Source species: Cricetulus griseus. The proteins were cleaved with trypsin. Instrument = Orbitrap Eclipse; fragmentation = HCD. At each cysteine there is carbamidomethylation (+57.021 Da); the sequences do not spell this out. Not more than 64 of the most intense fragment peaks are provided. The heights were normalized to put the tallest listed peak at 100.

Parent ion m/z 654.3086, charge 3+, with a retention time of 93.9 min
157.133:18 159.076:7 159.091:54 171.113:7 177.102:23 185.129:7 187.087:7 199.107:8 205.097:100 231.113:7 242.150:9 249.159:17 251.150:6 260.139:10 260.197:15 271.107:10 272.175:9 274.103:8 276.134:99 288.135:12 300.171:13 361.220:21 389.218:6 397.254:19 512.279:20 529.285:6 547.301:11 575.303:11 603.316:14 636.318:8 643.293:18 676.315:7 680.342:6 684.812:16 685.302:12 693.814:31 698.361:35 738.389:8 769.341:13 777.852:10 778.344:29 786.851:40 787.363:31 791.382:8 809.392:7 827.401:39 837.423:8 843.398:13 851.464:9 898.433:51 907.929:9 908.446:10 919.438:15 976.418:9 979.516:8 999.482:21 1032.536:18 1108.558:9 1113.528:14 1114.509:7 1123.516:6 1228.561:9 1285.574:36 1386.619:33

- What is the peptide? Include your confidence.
  #1 FGALWTGDNTAEWDHLK [confident, 99%]

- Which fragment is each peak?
  260.197: y2, 397.254: y3, 512.279: y4, 698.361: y5, 827.401: y6, 898.433: y7, 999.482: y8, 1113.528: y9, 1228.561: y10, 1285.574: y11, 643.293: y11++, 1386.619: y12, 693.814: y12++, 786.851: y13++, 843.398: y14++, 205.097: b2, 276.134: b3, 389.218: b4, 575.303: b5, 680.342: y5-H2O, 809.392: y6-H2O, 684.812: y12-H2O++, 685.302: y12-NH3++, 777.852: y13-H2O++, 778.344: y13-NH3++, 187.087: b2-H2O, 177.102: a2, 361.220: a4, 547.301: a5, 157.133: internal AL-CO, 159.076: internal TG, 185.129: internal AL, 242.150: internal GAL, 251.150: internal HL, 260.139: internal WT-CO, 272.175: internal LW-CO, 274.103: internal TGD, 288.135: internal WT, 300.171: internal LW, 159.091: imm. W

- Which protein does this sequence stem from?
  Neutral alpha-glucosidase AB (Ganab, A0A8C2MU62), residues 633 to 649 (not unique: other genes encoding it, 1).